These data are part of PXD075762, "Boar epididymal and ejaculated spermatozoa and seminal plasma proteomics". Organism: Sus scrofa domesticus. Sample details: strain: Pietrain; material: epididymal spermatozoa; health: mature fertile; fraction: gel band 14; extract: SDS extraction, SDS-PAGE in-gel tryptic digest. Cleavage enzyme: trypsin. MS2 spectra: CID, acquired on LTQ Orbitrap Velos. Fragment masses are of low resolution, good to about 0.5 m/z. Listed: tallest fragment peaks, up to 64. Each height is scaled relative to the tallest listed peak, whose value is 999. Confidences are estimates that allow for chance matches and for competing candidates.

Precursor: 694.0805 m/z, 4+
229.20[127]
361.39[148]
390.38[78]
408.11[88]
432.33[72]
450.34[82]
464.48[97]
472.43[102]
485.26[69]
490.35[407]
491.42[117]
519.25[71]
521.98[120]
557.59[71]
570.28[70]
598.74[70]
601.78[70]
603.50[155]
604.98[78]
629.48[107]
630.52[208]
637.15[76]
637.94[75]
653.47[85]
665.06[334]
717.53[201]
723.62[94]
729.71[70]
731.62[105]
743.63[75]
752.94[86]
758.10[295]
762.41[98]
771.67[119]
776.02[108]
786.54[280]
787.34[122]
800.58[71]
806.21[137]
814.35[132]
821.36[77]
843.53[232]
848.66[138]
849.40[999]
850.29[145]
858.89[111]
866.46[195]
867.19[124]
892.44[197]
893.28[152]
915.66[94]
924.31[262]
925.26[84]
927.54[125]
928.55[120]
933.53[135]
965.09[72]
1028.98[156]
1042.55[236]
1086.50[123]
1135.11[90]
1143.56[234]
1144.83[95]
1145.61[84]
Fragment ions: 361.39 (y3); 490.35 (y4); 603.50 (y5); 717.53 (y6); 933.53 (y8); 1143.56 (y10); 665.06 (y12++); 758.10 (y13++); 786.54 (y14++); 866.46 (y15++); 924.31 (y16++); 849.40 (y22+++); 892.44 (y23+++); 229.20 (b2); 927.54 (b8); 464.48 (b8++); 1042.55 (b9); 521.98 (b9++); 601.78 (b10++); 630.52 (b11++); 723.62 (b12++); 1028.98 (b18++); 762.41 (b20+++); 491.42 (y4 M+1)
Possible sequences: {"VEEC[Carbamidomethyl]RGPVDC[Carbamidomethyl]GWGKPISENLESVR": "near certain"}
PTMs: carbamidomethylation on C4 and carbamidomethylation on C10
Molecular formula: C116H185N35O40S2
Calculated monoisotopic mass: 2772.2959 Da
Explained intensity: 57%
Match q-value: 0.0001
Source protein: Sperm acrosome membrane-associated protein 1 (SPACA1, D5K8A9)
Location: 112-135
Species: Sus scrofa
Observed mass: 2772.293 Da
Residues the ladder does not order: E3-V8, G13-K14, P15-I16, S17-E18, S22-R24